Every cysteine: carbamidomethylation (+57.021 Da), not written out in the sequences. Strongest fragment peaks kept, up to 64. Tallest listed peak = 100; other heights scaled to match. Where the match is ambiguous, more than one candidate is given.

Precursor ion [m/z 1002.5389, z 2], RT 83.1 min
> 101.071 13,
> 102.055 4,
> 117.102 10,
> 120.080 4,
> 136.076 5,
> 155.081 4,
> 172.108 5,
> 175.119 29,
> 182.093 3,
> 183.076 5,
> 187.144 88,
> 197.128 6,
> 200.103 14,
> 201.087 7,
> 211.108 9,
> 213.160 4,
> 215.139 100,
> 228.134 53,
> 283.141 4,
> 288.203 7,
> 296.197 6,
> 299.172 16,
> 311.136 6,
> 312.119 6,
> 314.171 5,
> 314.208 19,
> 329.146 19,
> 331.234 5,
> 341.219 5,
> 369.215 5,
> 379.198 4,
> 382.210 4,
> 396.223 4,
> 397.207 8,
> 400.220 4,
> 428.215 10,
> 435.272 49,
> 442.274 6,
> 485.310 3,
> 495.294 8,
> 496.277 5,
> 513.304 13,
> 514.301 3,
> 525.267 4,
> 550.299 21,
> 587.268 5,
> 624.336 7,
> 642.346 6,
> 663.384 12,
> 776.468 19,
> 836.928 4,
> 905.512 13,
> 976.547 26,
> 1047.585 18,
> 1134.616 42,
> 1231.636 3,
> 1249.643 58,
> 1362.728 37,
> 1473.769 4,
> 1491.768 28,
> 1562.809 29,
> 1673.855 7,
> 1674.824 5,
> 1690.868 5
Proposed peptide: no confident match

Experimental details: Enzyme: trypsin. Instrument: Q Exactive Plus (fragmentation by HCD).